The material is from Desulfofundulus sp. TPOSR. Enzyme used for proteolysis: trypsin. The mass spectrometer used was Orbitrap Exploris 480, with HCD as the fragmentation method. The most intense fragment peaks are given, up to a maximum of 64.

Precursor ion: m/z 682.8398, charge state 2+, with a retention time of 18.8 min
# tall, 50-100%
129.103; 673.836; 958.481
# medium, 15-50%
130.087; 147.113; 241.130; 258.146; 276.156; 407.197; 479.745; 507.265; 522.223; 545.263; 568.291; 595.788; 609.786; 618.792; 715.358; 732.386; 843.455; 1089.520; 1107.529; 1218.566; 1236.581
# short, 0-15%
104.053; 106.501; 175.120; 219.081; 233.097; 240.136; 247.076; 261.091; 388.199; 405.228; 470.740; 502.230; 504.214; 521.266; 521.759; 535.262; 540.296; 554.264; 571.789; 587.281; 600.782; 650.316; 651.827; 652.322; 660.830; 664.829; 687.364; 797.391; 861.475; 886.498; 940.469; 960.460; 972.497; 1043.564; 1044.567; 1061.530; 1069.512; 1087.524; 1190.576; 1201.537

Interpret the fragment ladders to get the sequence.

The precursor appears at m/z 682.8398 with charge 2+; its neutral mass is 1363.665 Da.

The y ions, taken from the C-terminus, build up from water plus a proton (19.018):
y1 147.113: +128.095 = K
y2 276.156: +129.043 = E
y3 407.197: +131.041 = M
y4 522.223: +115.026 = D
y5 650.316: +128.093 = K
y6 797.391: +147.075 = F
y7 960.460: +163.069 = Y
y8 1107.529: +147.069 = F
Step from the final y ion to the whole peptide (MH+): 257.14 = a gap that may be E + K, or R + T (this step gives no order)

From a start of one proton (1.007), the b ions read from the N-terminal end:
b? 405.228: +404.221 = a stretch of undetermined residues
b? 568.291: +163.063 = Y
b? 715.358: +147.067 = F
b? 843.455: +128.097 = K
b? 958.481: +115.026 = D
b? 1089.520: +131.039 = M
b? 1218.566: +129.046 = E
From the last b ion to the whole peptide (MH+, less water): 128.10 = K

Sequence with mass gaps: <gap 257.14>FYFKDMEK.

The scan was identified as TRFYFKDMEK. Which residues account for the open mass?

257.14 Da is TR, whose residues add up to 257.149.
Total: 1363.659 Da calculated, 1363.665 Da from the precursor.

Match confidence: 99%
Peak annotations: {"104.053": "immonium M", "129.103": "y1-H2O", "130.087": "y1-NH3", "147.113": "y1", "219.081": "int(DM-CO)", "233.097": "int(ME-CO)", "241.130": "b2-NH3", "247.076": "int(DM)", "258.146": "y2-H2O", "261.091": "int(ME)", "276.156": "y2", "388.199": "b3-NH3", "405.228": "b3", "407.197": "y3", "470.740": "b7-H2O(2+)", "479.745": "b7(2+)", "504.214": "y4-H2O", "522.223": "y4", "540.296": "a4", "545.263": "b8(2+)", "554.264": "y8(2+)", "568.291": "b4", "600.782": "b9-H2O(2+)", "609.786": "b9(2+)", "650.316": "y5", "673.836": "prec-H2O(2+)", "687.364": "a5", "715.358": "b5", "797.391": "y6", "843.455": "b6", "940.469": "b7-H2O", "958.481": "b7", "960.460": "y7", "1061.530": "a8", "1089.520": "b8", "1107.529": "y8", "1190.576": "a9", "1201.537": "b9-NH3", "1218.566": "b9"}